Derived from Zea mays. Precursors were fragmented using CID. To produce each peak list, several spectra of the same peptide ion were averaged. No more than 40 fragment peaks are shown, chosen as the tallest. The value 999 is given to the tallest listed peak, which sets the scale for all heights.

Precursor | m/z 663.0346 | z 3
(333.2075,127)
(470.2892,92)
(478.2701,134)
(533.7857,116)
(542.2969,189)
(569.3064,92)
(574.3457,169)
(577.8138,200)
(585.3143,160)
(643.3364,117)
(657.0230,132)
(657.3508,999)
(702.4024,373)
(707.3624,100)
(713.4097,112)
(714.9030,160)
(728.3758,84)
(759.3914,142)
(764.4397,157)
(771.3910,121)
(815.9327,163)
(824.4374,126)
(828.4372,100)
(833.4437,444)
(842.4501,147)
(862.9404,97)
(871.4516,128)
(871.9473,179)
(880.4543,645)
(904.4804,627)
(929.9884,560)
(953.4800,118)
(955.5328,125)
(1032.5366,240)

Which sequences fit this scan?
KVEIDKELQAMQQLSVK
Estimated confidence: very strong

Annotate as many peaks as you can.
333.2075: y3, 574.3457: y5, 702.4024: y6, 833.4437: y7, 904.4804: y8, 1032.5366: y9, 759.3914: y13++, 815.9327: y14++, 880.4543: y15++, 929.9884: y16++, 470.2892: b4, 585.3143: b5, 713.4097: b6, 842.4501: b7, 955.5328: b8, 478.2701: b8++, 542.2969: b9++, 577.8138: b10++, 643.3364: b11++, 707.3624: b12++, 771.3910: b13++, 871.4516: b15++, 871.9473: y15-NH3++, 824.4374: b7-H2O, 533.7857: b9-NH3++, 569.3064: b10-NH3++, 862.9404: b15-NH3++, 657.0230: precursor-H2O+++, 657.3508: precursor-NH3+++

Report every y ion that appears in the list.
y3, y5, y6, y7, y8, y9, y13, y14, y15 and y16.

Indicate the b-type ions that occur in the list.
b4, b5, b6, b7, b8, b9, b10, b11, b12, b13 and b15.

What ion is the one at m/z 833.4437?
The signal at m/z 833.4437 corresponds to y7, namely the last 7 residues (MQQLSVK), charge 1+.